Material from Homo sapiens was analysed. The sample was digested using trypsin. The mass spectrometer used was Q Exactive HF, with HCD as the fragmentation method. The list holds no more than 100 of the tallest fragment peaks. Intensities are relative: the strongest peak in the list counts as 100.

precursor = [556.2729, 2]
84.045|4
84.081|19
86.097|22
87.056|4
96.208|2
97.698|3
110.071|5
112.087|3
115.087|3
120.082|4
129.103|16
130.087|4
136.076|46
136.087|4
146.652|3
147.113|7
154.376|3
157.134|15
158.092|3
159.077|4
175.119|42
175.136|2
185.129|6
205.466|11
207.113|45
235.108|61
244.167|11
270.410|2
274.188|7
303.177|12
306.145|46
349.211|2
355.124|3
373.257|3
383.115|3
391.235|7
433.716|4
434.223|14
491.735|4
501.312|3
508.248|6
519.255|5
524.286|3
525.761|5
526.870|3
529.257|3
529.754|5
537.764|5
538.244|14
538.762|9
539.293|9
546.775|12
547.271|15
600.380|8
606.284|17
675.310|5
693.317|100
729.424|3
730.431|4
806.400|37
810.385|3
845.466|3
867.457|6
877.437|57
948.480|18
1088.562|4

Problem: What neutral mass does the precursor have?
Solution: 1110.531 Da, which is the difference m/z − 1.00728 multiplied by 2.

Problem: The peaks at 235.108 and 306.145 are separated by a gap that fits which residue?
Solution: The observed gap, 71.037, agrees with the residue mass of alanine (A), 71.037.

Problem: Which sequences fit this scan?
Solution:
* YAAISSSEQR | 0.99

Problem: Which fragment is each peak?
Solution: y6 (693.32); b2 (235.11); y8 (877.44); b3 (306.15); Imm-Y (136.08); a2 (207.11); y1 (175.12); y7 (806.40); Imm-L/I (86.10); y9 (948.48); y5 (606.28); prec-H2O^2 (547.27); internal AI-CO (157.13); y2 (303.18); internal AI (185.13); y6-H2O (675.31); y4 (519.26); Imm-E-H2O (84.05); y1-NH3 (158.09); Imm-R-NH3 (112.09)

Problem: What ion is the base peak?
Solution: mz=693.317; ion=y6; description=the last 6 residues (SSSEQR), charge 1+